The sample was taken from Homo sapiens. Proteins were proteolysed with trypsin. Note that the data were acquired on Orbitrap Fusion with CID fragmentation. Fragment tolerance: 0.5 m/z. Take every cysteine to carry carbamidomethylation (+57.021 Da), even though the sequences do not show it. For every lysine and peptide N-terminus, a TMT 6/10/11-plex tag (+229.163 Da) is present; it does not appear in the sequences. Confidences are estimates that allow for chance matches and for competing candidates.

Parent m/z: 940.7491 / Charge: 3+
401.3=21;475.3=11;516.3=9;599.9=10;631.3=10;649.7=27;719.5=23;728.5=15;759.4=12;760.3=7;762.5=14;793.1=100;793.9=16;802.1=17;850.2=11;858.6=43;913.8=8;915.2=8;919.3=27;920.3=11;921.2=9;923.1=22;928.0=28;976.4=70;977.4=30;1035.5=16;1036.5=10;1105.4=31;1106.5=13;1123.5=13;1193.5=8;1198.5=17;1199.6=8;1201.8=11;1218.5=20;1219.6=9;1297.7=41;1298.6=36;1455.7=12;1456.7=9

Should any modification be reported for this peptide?
None to report.

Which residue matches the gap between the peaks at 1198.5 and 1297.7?
With a residue mass of 99.1, valine (V) matches the gap of 99.2.

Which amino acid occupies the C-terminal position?
Arginine, R.

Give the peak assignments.
mz,ion
401.3,y3
516.3,y4
599.9,b8²⁺
631.3,y5
719.5,b11-H2O²⁺
728.5,b11²⁺
759.4,y6
760.3,y6+i
762.5,y13²⁺
793.1,b12-H2O²⁺
802.1,b12²⁺
858.6,b13²⁺
919.3,y7
920.3,y7+i
923.1,b14²⁺
976.4,y8
977.4,y8+i
1035.5,b7
1036.5,b7+i
1105.4,y9
1106.5,y9+i
1198.5,b8
1199.6,b8+i
1201.8,b19-H2O²⁺
1218.5,y10
1219.6,y10+i
1297.7,b9
1298.6,b9+i
1455.7,b11
1456.7,b11+i

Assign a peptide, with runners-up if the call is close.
{"FAPEMDDYVGTFLEGCQDDPER": "firm, 99%"}

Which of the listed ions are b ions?
b7, b8, b9, b11, b12, b13 and b14.

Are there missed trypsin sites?
No site was missed.

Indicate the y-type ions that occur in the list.
y3, y4, y5, y6, y7, y8, y9, y10 and y13.